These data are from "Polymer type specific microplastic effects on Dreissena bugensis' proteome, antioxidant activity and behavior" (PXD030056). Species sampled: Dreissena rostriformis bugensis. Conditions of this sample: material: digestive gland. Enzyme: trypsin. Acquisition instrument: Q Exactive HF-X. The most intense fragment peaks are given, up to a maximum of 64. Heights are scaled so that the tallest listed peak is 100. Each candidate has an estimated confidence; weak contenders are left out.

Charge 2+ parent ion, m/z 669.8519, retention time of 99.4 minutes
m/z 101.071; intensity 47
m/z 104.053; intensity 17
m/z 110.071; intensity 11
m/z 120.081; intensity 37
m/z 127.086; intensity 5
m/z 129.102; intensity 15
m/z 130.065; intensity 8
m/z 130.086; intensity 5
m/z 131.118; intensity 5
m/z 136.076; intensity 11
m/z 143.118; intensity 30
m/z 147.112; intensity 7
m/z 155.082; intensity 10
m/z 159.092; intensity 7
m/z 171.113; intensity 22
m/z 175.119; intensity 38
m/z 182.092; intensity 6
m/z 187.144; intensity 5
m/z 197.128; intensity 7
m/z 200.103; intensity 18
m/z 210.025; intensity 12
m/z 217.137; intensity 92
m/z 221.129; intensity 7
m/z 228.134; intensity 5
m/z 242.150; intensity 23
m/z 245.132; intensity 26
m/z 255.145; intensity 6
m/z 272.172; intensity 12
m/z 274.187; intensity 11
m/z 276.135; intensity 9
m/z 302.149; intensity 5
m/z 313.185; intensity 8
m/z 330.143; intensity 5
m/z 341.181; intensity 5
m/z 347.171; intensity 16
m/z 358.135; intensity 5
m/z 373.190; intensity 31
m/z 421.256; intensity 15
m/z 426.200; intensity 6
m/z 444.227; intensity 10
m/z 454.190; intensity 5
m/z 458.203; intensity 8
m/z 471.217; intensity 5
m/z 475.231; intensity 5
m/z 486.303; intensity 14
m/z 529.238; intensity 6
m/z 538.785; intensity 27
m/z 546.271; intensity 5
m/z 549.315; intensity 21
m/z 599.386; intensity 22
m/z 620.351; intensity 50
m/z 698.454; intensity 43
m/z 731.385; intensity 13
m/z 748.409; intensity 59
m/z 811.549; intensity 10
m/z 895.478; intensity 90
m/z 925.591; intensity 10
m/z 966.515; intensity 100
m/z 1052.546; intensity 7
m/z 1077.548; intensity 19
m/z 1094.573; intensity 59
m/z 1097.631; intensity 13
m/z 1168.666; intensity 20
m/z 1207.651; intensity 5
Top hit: MLQAFQAQFVR, probability 99%
Modified residues: none; Intensity explained: 66%; Cleavages seen: 10 of 10; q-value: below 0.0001; Neutral mass: 1337.689 Da; Residues the ladder does not order: none
Identified fragments:
966.52 → y8
217.14 → a2
895.48 → y7
748.41 → y6
1094.57 → y9
620.35 → y5
101.07 → Q immonium
175.12 → y1
120.08 → F immonium
373.19 → b3
245.13 → b2
242.15 → internal LQ
549.32 → y4
1077.55 → y9-NH3
200.10 → internal QA
104.05 → M immonium
347.17 → internal QAF
421.26 → y3
731.39 → y6-NH3
274.19 → y2
444.23 → b4
276.14 → internal FQ
313.19 → internal LQA
475.23 → internal QAFQ
1207.65 → y10